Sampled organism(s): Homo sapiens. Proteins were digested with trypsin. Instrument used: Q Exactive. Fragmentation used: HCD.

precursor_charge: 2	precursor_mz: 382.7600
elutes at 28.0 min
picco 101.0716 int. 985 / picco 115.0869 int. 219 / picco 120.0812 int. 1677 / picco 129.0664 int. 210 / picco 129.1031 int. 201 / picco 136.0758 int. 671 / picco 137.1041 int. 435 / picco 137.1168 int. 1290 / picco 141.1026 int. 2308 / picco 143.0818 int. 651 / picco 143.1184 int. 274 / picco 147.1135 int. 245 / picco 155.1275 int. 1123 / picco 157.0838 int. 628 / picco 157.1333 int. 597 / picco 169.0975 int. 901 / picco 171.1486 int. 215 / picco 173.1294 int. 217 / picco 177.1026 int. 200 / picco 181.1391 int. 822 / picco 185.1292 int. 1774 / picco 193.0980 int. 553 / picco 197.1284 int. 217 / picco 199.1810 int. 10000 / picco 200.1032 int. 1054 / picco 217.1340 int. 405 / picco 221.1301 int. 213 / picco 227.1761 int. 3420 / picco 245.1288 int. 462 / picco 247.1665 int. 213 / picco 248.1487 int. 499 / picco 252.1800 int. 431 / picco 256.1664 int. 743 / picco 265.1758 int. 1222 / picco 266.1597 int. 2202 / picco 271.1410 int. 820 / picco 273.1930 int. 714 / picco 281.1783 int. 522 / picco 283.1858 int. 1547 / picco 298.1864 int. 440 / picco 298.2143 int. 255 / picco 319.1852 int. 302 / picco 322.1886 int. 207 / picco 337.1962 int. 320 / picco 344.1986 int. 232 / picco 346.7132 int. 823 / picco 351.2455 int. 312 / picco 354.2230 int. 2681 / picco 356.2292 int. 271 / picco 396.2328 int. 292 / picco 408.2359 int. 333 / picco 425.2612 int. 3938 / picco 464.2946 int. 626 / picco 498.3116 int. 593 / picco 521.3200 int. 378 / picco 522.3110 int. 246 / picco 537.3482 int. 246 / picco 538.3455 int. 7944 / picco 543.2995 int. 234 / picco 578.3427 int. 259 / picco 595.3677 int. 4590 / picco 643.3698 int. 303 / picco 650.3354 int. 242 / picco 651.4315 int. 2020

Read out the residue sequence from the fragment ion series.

The precursor, m/z 382.7600 with charge state 2+, has neutral mass 763.505 Da.

The y series goes from the C-terminus, and its starting value is water plus a proton (19.018):
y1 155.1275: +136.1097 = K(+8.01)
y2 283.1858: +128.0583 = Q
y3 354.2230: +71.0372 = A
y4 425.2612: +71.0382 = A
y5 538.3455: +113.0843 = L/I
y6 651.4315: +113.0860 = L/I
Intact peptide (MH+) less the final y ion: 113.08 = L/I

Peptide match LLIAAQK(+8.01); calc. mass 763.505 Da. Telling L from I takes more than these masses.

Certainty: confident, 99%
Ion assignments: 101.0716 -> Q immonium, 115.0869 -> int. AA-CO, 137.1168 -> y1-H2O, 143.0818 -> int. AA, 155.1275 -> y1, 157.1333 -> int. IA-CO, 185.1292 -> int. IA, 199.1810 -> a2, 200.1032 -> int. AQ, 227.1761 -> b2, 256.1664 -> int. IAA, 265.1758 -> y2-H2O, 266.1597 -> y2-NH3, 271.1410 -> int. AAQ, 283.1858 -> y2, 298.2143 -> int. LIA, 337.1962 -> y3-NH3, 354.2230 -> y3, 408.2359 -> y4-NH3, 425.2612 -> y4, 521.3200 -> y5-NH3, 538.3455 -> y5, 651.4315 -> y6